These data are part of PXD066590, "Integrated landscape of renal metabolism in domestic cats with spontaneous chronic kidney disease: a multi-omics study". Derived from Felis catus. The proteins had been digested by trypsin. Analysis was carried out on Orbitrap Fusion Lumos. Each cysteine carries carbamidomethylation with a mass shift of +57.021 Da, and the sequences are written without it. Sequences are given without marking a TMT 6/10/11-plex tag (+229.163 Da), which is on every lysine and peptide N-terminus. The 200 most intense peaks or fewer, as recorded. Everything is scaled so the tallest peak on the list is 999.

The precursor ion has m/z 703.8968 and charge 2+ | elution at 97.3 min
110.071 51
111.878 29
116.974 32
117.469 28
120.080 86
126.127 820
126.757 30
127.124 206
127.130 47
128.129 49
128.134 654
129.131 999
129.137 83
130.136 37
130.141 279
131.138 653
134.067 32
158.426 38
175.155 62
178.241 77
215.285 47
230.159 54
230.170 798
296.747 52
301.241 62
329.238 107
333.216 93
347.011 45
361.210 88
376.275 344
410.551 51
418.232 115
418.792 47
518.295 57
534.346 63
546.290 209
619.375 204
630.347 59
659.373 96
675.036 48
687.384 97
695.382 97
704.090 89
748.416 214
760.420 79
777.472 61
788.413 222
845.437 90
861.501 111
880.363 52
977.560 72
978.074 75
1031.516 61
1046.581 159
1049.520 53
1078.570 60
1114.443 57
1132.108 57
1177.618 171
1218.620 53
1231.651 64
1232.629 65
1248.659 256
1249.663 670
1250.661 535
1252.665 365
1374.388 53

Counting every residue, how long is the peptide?
Length: 8 residues.

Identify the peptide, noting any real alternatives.
MGQLEGWK
Confidence: confident, 99%

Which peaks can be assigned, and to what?
126.127 (reporter) | 127.124 (reporter) | 127.130 (reporter) | 128.129 (reporter) | 128.134 (reporter) | 129.131 (reporter) | 129.137 (reporter) | 130.136 (reporter) | 130.141 (reporter) | 131.138 (reporter) | 230.170 (intact tag) | 333.216 (a1) | 361.210 (b1) | 376.275 (y1) | 418.232 (b2) | 518.295 (a3) | 546.290 (b3) | 619.375 (y3) | 659.373 (b4) | 695.382 (prec-17^2+) | 748.416 (y4) | 760.420 (a5) | 788.413 (b5) | 845.437 (b6) | 861.501 (y5) | 1031.516 (b7) | 1046.581 (y7)

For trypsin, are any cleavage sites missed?
Zero.